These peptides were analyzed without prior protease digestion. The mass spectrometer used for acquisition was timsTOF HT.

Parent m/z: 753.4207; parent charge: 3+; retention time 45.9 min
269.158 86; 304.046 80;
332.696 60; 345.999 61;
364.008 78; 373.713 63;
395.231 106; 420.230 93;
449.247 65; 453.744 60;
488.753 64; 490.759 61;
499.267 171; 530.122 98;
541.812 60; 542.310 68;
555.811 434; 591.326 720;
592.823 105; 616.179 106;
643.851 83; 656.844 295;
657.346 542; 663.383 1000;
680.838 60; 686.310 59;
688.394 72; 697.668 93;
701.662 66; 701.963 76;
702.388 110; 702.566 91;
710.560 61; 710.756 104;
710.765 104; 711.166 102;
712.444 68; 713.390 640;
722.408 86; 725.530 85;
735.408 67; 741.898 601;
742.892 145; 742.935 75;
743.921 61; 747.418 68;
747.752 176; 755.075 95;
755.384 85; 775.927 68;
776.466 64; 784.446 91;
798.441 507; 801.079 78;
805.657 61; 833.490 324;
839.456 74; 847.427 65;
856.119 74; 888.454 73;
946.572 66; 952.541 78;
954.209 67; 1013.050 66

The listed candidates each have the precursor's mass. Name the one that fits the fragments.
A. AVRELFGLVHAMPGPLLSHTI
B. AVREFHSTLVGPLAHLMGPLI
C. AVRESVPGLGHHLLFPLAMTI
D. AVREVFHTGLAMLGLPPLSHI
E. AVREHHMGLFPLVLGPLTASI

The answer is D, AVREVFHTGLAMLGLPPLSHI.

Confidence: confident
Assigned peaks:
| m/z | ion |
|---|---|
| 269.158 | y2 |
| 395.231 | int. PPLS |
| 420.230 | b7(2+) |
| 499.267 | b9(2+) |
| 555.811 | b10(2+) |
| 591.326 | b11(2+) |
| 656.844 | b12(2+) |
| 663.383 | y6 |
| 702.388 | b6 |
| 713.390 | b13(2+) |
| 741.898 | b14(2+) |
| 747.418 | prec-H2O(3+) |
| 747.752 | prec-NH3(3+) |
| 776.466 | y7 |
| 798.441 | b15(2+) |
| 833.490 | y8 |
| 839.456 | b7 |
| 946.572 | y9 |